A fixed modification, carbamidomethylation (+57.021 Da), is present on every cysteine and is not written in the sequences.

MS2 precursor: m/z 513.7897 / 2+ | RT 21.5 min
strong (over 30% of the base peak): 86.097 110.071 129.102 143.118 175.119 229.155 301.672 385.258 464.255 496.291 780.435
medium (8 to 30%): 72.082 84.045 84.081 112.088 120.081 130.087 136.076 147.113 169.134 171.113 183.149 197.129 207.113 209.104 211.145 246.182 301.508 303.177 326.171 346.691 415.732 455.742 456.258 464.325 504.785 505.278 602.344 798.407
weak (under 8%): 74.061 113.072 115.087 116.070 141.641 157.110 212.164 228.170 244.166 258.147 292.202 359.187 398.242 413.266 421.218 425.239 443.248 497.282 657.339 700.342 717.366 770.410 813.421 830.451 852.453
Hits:
  VPLDEAARR	high, 95%
PTMs: none
Molecular formula: C43H75N15O14
Theoretical neutral mass: 1025.5618 Da
Precursor error: +3.0 ppm
Backbone bonds with an ion: 5 of 8
Fragment annotation: 175.12 is y1, 602.34 is y5, 301.67 is y5²⁺, 717.37 is y6, 359.19 is y6²⁺, 830.45 is y7, 415.73 is y7²⁺, 464.26 is y8²⁺, 197.13 is b2, 425.24 is b4, 852.45 is b8, 157.11 is y1-H2O, 700.34 is y6-NH3, 813.42 is y7-NH3, 455.74 is y8-NH3²⁺, 292.20 is b3-H2O, 169.13 is a2, 504.79 is p-H2O²⁺, 505.28 is p-NH3²⁺, 183.15 is internal-PL-CO, 211.15 is internal-PL, 326.17 is internal-PLD, 72.08 is imm(V), 84.05 is imm(E-H2O), 86.10 is imm(L/I), 112.09 is imm(R-NH3)

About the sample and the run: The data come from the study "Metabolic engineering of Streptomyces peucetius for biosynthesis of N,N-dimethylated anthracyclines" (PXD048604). Sample: Streptomyces peucetius subsp. caesius. Digestion enzyme: trypsin. Instrument used: Q Exactive HF. Fragmentation used: HCD.